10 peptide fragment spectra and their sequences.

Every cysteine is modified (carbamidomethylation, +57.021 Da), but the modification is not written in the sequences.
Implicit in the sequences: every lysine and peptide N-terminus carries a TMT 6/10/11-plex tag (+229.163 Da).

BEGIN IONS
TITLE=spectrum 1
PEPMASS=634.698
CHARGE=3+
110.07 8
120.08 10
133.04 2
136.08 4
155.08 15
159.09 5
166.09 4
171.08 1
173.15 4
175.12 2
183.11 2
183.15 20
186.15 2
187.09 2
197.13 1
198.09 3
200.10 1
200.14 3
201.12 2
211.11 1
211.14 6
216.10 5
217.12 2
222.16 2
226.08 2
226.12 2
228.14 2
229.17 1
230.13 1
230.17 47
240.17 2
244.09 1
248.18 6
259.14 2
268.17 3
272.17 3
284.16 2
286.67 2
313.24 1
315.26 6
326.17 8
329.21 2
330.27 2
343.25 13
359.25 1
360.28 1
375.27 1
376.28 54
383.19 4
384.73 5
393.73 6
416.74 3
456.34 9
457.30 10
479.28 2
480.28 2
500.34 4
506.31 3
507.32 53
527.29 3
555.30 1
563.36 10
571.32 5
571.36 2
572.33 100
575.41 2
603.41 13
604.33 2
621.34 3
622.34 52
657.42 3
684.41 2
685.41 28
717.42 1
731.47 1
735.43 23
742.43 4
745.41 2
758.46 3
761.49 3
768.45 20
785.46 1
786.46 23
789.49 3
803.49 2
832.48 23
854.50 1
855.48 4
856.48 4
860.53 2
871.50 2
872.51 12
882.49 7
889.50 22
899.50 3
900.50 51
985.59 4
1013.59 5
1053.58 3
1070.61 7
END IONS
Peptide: LNN[Deamidated]ITNIGPLDMK
Conf.: highly likely
Close rivals: none
Order taken from the database: none
Assigned peaks:
155.08  internal-GP
183.15  internal-PL-CO
198.09  internal-TN-H2O
200.14  internal-NI-CO
211.14  internal-PL
216.10  internal-TN
228.14  internal-NI
230.17  tag ion
268.17  internal-IGP
315.26  a1
326.17  internal-PLD
343.25  b1
359.25  y1-NH3
376.28  y1
383.19  internal-GPLD
416.74  y5 2+
457.30  b2
507.32  y2
555.30  b3-NH3
572.33  b3
604.33  y3-H2O
622.34  y3
657.42  a4
685.41  b4
717.42  y4-H2O
735.43  y4
758.46  a5
768.45  b5-H2O
786.46  b5
832.48  y5
871.50  y6-H2O
872.51  a6
882.49  b6-H2O
889.50  y6
900.50  b6
985.59  a7
1013.59  b7
1053.58  b8-NH3
1070.61  b8

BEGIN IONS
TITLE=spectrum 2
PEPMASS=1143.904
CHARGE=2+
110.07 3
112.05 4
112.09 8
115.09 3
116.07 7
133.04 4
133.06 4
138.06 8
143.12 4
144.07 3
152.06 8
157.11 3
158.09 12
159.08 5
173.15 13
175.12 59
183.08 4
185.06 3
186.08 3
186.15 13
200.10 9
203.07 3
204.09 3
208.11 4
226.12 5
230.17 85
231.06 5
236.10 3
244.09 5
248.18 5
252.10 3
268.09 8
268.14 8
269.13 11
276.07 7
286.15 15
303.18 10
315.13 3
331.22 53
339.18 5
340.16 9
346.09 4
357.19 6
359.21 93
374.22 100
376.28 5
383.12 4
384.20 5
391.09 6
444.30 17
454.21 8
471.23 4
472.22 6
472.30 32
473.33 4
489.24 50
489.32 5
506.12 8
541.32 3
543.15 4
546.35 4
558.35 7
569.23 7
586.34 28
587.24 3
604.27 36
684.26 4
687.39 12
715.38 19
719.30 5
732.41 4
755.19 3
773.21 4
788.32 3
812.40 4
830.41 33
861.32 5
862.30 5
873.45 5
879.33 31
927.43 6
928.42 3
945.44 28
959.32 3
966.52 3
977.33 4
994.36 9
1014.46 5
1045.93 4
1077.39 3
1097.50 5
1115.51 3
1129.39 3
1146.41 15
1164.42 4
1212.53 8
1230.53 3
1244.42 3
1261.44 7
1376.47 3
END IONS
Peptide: ELNEDDS[Phospho]T[Phospho]DCDDDAQR
Conf.: almost certain
Close rivals: none
Order taken from the database: S7-T8
Assigned peaks:
112.09  imm(R-NH3)
133.04  imm(C(cam))
157.11  y1-H2O
158.09  y1-NH3
175.12  y1
200.10  internal-AQ
203.07  internal-DD-CO
230.17  tag ion
231.06  internal-DD
244.09  internal-NE
276.07  internal-DC
286.15  y2-NH3
303.18  y2
315.13  internal-DAQ
331.22  a1
346.09  internal-DDD
357.19  y3-NH3
359.21  b1
374.22  y3
391.09  internal-DCD
444.30  a2
471.23  y4-H2O
472.22  y4-NH3
472.30  b2
489.24  y4
506.12  internal-DCDD
558.35  a3
586.34  b3
587.24  y5-NH3
604.27  y5
687.39  a4
715.38  b4
719.30  y6
812.40  b5-H2O
830.41  b5
861.32  y7-H2O
862.30  y7-NH3
879.33  y7
927.43  b6-H2O
928.42  b6-H2O 13C
945.44  b6
977.33  y8-NH3
994.36  y8
1014.46  b7-H3PO4
1077.39  y9-H3PO4

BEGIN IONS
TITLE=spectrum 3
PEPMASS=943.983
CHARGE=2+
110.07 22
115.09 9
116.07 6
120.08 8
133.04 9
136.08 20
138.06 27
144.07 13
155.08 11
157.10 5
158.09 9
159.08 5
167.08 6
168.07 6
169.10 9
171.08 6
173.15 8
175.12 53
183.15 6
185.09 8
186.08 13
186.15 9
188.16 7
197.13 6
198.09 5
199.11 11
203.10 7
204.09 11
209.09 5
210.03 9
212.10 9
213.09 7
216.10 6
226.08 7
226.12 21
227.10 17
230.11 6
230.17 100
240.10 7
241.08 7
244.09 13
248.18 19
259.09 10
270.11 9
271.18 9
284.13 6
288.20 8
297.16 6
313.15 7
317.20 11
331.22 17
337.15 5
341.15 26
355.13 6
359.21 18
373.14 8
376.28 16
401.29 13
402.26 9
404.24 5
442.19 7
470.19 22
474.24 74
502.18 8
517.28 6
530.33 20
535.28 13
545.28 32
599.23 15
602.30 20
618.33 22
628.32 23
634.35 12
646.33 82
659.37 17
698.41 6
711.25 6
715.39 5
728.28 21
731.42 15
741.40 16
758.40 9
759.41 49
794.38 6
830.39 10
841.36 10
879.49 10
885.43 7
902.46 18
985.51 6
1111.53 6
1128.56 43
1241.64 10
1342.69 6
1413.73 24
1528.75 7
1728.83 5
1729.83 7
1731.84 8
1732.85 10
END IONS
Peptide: EN[Deamidated]ATIPENEEEIIR
Conf.: almost certain
Close rivals: none
Order taken from the database: P6-E7, N8-E9
Assigned peaks:
158.09  y1-NH3
175.12  y1
199.11  internal-PE-CO
209.09  internal-PE-H2O
216.10  internal-EN-CO
226.08  internal-EN-H2O
227.10  internal-PE
230.17  tag ion
241.08  internal-EE-H2O
244.09  internal-EN
259.09  internal-EE
271.18  y2-NH3
288.20  y2
331.22  a1
341.15  internal-PEN
355.13  internal-ENE-H2O
359.21  b1
373.14  internal-ENE
401.29  y3
470.19  internal-PENE
474.24  b2
502.18  internal-ENEE
517.28  a3
530.33  y4
545.28  b3
599.23  internal-PENEE
618.33  a4
628.32  b4-H2O
646.33  b4
659.37  y5
728.28  internal-PENEEE
731.42  a5
741.40  b5-H2O
759.41  b5
885.43  y7-NH3
902.46  y7
985.51  b7
1111.53  y9-NH3
1128.56  y9
1241.64  y10
1342.69  y11
1413.73  y12
1528.75  y13

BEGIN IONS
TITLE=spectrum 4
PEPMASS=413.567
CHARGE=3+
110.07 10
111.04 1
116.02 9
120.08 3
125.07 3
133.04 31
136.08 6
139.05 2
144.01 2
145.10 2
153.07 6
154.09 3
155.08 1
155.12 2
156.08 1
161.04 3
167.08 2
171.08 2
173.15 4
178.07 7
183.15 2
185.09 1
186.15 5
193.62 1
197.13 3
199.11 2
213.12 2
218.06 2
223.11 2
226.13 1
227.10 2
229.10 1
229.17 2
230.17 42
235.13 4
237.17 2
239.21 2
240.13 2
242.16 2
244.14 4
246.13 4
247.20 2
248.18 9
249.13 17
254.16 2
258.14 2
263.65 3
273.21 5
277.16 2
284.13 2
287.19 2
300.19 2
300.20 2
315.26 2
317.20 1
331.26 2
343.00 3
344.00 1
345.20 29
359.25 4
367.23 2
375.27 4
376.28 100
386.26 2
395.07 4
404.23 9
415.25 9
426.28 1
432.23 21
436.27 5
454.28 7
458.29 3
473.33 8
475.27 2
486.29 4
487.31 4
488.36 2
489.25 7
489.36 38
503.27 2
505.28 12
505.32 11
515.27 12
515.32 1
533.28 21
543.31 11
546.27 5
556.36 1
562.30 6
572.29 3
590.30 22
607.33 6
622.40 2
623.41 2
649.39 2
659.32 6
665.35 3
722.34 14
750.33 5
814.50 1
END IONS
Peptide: N[Deamidated]STGCLK
Conf.: almost certain
Close rivals: none
Order taken from the database: none
Assigned peaks:
133.04  imm(C(cam))
218.06  internal-GC
230.17  tag ion
317.20  a1
345.20  b1
359.25  y1-NH3
376.28  y1
404.23  y5 2+
432.23  b2
489.36  y2
505.28  a3
515.27  b3-H2O
533.28  b3
562.30  a4
572.29  b4-H2O
590.30  b4
649.39  y3
722.34  a5
750.33  b5

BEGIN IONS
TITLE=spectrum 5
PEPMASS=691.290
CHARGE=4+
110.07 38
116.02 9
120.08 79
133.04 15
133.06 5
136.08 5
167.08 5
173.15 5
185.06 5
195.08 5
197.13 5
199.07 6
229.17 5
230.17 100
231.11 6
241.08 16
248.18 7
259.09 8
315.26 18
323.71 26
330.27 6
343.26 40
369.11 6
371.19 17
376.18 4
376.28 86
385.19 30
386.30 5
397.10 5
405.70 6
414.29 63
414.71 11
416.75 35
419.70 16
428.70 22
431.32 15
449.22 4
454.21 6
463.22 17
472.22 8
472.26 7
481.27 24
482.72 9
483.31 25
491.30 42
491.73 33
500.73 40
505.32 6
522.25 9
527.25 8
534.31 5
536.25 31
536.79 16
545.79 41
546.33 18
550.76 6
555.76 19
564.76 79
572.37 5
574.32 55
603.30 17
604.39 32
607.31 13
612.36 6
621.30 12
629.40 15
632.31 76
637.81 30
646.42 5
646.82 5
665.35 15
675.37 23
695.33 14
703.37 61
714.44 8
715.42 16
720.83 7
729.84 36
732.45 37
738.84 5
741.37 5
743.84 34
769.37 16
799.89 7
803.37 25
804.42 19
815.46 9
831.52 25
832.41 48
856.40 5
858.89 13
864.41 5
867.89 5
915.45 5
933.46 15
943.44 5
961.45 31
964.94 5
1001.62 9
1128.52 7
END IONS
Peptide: IACEEEFS[Phospho]DS[Phospho]DEEGEGGRK
Conf.: almost certain
Close rivals: none
Order taken from the database: F7-S10, G14-E15, G16-R18
Assigned peaks:
120.08  imm(F)
133.04  imm(C(cam))
230.17  tag ion
315.26  a1
323.71  y4 2+
343.26  b1
376.28  y1
386.30  a2
414.29  b2
416.75  y6 2+
472.26  y7-H2O 2+
481.27  y7 2+
536.79  y8-H2O 2+
545.79  y8 2+
546.33  a3
572.37  y3-NH3
574.32  b3
603.30  y9 2+
629.40  y4-NH3
637.81  y10-H3PO4 2+
646.42  y4
675.37  a4
695.33  y11-H3PO4 2+
703.37  b4
804.42  a5
815.46  y6-NH3
832.41  b5
933.46  a6
943.44  b6-H2O
961.45  b6

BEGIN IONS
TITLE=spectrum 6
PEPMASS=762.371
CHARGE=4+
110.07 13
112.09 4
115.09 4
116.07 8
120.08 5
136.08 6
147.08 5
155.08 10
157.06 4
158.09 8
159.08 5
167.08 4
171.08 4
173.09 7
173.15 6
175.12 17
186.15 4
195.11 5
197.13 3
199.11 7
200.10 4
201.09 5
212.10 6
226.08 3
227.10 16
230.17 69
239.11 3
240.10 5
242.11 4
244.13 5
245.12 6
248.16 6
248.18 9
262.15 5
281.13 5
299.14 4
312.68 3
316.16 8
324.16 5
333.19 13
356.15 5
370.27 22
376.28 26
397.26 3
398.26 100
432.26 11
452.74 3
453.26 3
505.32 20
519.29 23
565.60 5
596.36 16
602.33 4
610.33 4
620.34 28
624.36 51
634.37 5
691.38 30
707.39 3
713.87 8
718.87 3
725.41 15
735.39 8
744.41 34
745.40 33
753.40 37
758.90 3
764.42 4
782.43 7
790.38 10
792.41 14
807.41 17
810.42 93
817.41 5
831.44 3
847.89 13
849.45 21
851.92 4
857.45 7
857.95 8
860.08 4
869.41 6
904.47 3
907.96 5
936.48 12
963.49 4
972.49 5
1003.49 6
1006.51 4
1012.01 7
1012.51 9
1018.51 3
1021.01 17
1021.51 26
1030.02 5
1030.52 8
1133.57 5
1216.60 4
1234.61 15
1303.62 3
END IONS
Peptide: PAPEEGPPELNRQS[Phospho]PNSSSAATSVASR with an M+1 precursor
Conf.: highly likely
Close rivals: none
Order taken from the database: P1-A2, P3-E4, P7-E9, L10-R12, Q13-S14, P15-S17, S19-A20
Assigned peaks:
112.09  imm(R-NH3)
155.08  internal-GP
158.09  y1-NH3
159.08  internal-SA
173.09  internal-AT
175.12  y1
195.11  internal-PP
199.11  internal-PE-CO
212.10  internal-PN
227.10  internal-PE
230.17  tag ion
244.13  internal-AAT
245.12  y2-NH3
262.15  y2
281.13  internal-PNS-H2O
299.14  internal-PNS
316.16  y3-NH3
324.16  internal-PPE
333.19  y3
356.15  internal-PEE
370.27  a2
398.26  b2
432.26  y4
519.29  y5
596.36  a4
602.33  y6-H2O
610.33  internal-PELNR
620.34  y6
624.36  b4
691.38  y7
707.39  internal-PPELNR
725.41  a5
735.39  b5-H2O
753.40  b5
758.90  b12 2+
782.43  a6
792.41  b6-H2O
810.42  b6
831.44  y9-H2O
849.45  y9
857.45  b14-H3PO4 2+
857.95  b14-H3PO4 2+ 13C
907.96  y18-H3PO4 2+
936.48  y10
972.49  y19-H3PO4 2+
1021.01  y20-H3PO4 2+
1021.51  y20-H3PO4 2+ 13C
1133.57  b9
1216.60  y13-H2O
1234.61  y13
1303.62  y14-H3PO4

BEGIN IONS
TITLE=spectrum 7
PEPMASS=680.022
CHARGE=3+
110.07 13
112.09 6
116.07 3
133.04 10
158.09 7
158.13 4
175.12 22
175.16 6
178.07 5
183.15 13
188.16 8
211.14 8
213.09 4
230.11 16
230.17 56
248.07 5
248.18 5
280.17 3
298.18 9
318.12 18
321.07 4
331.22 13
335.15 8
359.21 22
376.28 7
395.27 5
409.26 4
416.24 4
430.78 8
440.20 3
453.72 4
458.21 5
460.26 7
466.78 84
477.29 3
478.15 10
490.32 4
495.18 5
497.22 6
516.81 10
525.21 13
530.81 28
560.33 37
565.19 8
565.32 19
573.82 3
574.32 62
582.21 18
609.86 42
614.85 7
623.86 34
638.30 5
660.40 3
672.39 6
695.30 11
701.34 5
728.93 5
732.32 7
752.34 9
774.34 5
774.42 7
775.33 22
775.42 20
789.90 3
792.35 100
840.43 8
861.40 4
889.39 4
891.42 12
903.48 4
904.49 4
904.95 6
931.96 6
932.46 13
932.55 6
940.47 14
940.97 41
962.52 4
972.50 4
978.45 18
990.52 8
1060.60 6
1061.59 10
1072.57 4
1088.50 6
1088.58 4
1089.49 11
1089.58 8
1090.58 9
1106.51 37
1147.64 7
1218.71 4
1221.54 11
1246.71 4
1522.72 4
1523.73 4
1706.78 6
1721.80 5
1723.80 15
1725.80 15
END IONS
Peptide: ETKN[Deamidated]QSVPLSCCR
Conf.: almost certain
Close rivals: none
Order taken from the database: none
Assigned peaks:
112.09  imm(R-NH3)
133.04  imm(C(cam))
158.09  y1-NH3
175.12  y1
183.15  internal-PL-CO
211.14  internal-PL
230.17  tag ion
248.07  internal-SC
280.17  internal-PLS-H2O
298.18  internal-PLS
318.12  y2-NH3
321.07  internal-CC
331.22  a1
335.15  y2
359.21  b1
409.26  b3 2+
458.21  internal-PLSC
460.26  b2
466.78  b4 2+
478.15  y3-NH3
495.18  y3
530.81  b5 2+
565.19  y4-NH3
565.32  b6-H2O 2+
574.32  b6 2+
582.21  y4
614.85  b7-H2O 2+
623.86  b7 2+
672.39  b8 2+
695.30  y5
728.93  b9 2+
774.34  y6-H2O
775.33  y6-NH3
789.90  y11 2+
792.35  y6
840.43  y12 2+
891.42  y7
932.55  b4
978.45  y8
1060.60  b5
1088.50  y9-H2O
1089.49  y9-NH3
1106.51  y9
1147.64  b6
1218.71  a7
1221.54  y10
1246.71  b7

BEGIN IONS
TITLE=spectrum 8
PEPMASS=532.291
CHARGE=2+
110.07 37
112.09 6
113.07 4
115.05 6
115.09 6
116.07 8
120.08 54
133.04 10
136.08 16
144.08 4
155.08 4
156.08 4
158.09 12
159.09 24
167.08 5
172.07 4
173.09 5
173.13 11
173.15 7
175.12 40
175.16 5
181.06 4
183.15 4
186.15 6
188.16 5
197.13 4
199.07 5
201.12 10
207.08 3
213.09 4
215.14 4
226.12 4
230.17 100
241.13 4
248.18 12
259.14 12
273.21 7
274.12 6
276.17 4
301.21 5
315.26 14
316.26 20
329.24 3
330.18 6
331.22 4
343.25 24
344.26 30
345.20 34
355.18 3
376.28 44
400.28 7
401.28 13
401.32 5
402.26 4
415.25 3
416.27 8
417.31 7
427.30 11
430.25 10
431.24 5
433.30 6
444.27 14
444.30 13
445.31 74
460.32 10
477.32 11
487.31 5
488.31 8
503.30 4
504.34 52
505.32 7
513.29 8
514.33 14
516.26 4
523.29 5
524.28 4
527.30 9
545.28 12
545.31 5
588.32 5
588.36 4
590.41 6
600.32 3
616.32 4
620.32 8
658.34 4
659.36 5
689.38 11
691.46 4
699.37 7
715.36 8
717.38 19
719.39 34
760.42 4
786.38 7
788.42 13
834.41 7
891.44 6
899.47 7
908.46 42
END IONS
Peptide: N[Deamidated]VSWATR
Conf.: almost certain
Close rivals: none
Order taken from the database: S3-W4
Assigned peaks:
112.09  imm(R-NH3)
158.09  y1-NH3
159.09  imm(W)
175.12  y1
230.17  tag ion
259.14  y2-NH3
276.17  y2
330.18  y3-NH3
345.20  b1
416.27  a2
444.27  b2
503.30  a3
513.29  b3-H2O
516.26  y4-NH3
523.29  precursor-H2O 2+
620.32  y5
689.38  a4
699.37  b4-H2O
717.38  b4
719.39  y6
760.42  a5
788.42  b5

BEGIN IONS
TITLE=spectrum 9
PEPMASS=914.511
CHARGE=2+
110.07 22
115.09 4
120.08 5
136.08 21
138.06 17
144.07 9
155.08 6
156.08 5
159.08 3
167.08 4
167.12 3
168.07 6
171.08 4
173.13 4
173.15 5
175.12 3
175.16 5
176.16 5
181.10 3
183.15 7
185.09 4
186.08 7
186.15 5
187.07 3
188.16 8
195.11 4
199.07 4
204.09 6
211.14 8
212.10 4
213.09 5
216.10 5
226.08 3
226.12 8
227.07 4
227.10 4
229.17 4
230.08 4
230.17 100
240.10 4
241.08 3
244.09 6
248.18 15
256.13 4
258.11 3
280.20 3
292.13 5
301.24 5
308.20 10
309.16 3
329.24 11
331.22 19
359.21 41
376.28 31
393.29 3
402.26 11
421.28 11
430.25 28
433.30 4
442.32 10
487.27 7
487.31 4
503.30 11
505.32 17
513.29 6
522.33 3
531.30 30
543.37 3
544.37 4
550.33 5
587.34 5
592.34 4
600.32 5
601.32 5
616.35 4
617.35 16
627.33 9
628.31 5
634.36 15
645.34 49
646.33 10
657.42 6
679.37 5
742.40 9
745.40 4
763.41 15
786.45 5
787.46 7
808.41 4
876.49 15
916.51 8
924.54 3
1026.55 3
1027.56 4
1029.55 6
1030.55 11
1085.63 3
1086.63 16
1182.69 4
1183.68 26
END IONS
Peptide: EATNPPIIQ[Deamidated]EEK
Conf.: almost certain
Close rivals: none
Order taken from the database: P6-I7
Assigned peaks:
167.12  internal-PP-CO
183.15  internal-PI-CO
195.11  internal-PP
211.14  internal-PI
212.10  internal-NP
216.10  internal-TN
230.17  tag ion
308.20  internal-PPI
309.16  internal-NPP
331.22  a1
359.21  b1
376.28  y1
402.26  a2
421.28  internal-PPII
430.25  b2
487.31  y2-H2O
503.30  a3
505.32  y2
513.29  b3-H2O
531.30  b3
550.33  internal-PPIIQ[Deamidated]
592.34  y8 2+
616.35  y3-H2O
617.35  a4
627.33  b4-H2O
628.31  b4-NH3
634.36  y3
645.34  b4
679.37  internal-PPIIQ[Deamidated]E
742.40  b5
745.40  y4-H2O
763.41  y4
876.49  y5
1086.63  y7
1183.68  y8

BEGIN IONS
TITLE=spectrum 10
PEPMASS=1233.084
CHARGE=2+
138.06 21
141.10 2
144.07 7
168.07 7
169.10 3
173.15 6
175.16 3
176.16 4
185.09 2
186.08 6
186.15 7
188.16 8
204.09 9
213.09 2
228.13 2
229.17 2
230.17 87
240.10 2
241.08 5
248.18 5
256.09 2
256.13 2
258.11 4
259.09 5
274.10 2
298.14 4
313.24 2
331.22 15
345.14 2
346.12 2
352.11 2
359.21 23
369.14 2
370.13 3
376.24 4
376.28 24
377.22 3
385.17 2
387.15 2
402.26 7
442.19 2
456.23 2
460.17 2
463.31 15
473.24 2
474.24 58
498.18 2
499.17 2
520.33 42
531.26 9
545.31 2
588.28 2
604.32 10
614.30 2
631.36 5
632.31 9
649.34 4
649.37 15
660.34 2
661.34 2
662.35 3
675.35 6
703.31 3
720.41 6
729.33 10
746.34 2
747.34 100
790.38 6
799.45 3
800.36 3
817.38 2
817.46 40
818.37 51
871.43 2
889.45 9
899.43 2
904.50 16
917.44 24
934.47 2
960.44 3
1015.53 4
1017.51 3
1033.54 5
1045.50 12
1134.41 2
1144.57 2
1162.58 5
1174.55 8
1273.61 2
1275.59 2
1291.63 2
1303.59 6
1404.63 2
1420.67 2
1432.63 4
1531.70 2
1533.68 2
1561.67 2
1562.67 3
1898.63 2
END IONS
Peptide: EN[Deamidated]GTDAVQEEEESPAEGSK
Conf.: almost certain
Close rivals: none
Order taken from the database: none
Assigned peaks:
141.10  internal-PA-CO
169.10  internal-PA
185.09  internal-SP
228.13  internal-VQ
230.17  tag ion
240.10  internal-QE-H2O
241.08  internal-EE-H2O
256.09  internal-N[Deamidated]GT-H2O
256.13  internal-SPA
258.11  internal-QE
259.09  internal-EE
274.10  internal-N[Deamidated]GT
298.14  internal-PAE
331.22  a1
345.14  internal-GTDA
346.12  internal-EES
359.21  b1
369.14  internal-QEE-H2O
376.28  y1
385.17  internal-ESPA
387.15  internal-QEE
442.19  internal-PAEGS
456.23  b2-H2O
463.31  y2
474.24  b2
520.33  y3
531.26  b3
604.32  a4
614.30  b4-H2O
631.36  y4-H2O
632.31  b4
649.37  y4
720.41  y5
729.33  b5-H2O
747.34  b5
790.38  a6
799.45  y6-H2O
800.36  b6-H2O
817.46  y6
818.37  b6
889.45  a7
899.43  b7-H2O
904.50  y7
917.44  b7
1015.53  y8-H2O
1017.51  a8
1033.54  y8
1045.50  b8
1144.57  y9-H2O
1162.58  y9
1174.55  b9
1273.61  y10-H2O
1275.59  a10
1291.63  y10
1303.59  b10
1404.63  a11
1420.67  y11
1432.63  b11
1531.70  y12-NH3
1533.68  a12
1561.67  b12
1562.67  b12 13C

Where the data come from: Sample origin: Mus musculus. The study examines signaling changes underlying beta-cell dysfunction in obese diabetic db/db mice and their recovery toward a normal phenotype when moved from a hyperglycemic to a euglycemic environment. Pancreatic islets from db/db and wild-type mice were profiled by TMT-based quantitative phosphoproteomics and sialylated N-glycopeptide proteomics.